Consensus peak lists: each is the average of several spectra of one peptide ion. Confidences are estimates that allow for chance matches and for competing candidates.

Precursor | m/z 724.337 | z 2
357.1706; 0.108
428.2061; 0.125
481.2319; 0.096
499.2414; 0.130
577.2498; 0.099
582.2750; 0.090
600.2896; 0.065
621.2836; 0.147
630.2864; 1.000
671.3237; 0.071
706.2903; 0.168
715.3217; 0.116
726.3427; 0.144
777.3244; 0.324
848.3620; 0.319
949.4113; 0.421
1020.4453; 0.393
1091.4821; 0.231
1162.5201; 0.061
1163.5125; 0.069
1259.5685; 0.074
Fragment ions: 357.1706 (b4), 428.2061 (b5), 481.2319 (b6-H2O), 499.2414 (b6), 577.2498 (y5), 582.2750 (b7-H2O), 600.2896 (b7), 621.2836 (y13-H2O 2+), 630.2864 (y13 2+), 671.3237 (b8), 706.2903 (y6), 715.3217 (prec-H2O 2+), 777.3244 (y7), 848.3620 (y8), 949.4113 (y9), 1020.4453 (y10), 1091.4821 (y11), 1162.5201 (y12), 1163.5125 (y12 isotope), 1259.5685 (y13)
Best match: TSPAAATAAETADDR
Probability: 99%
Modified residues: none
Residues whose order the peaks leave open: T1-S2, T11-R15

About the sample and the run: Organism: Zea mays. How were the ions fragmented? By CID.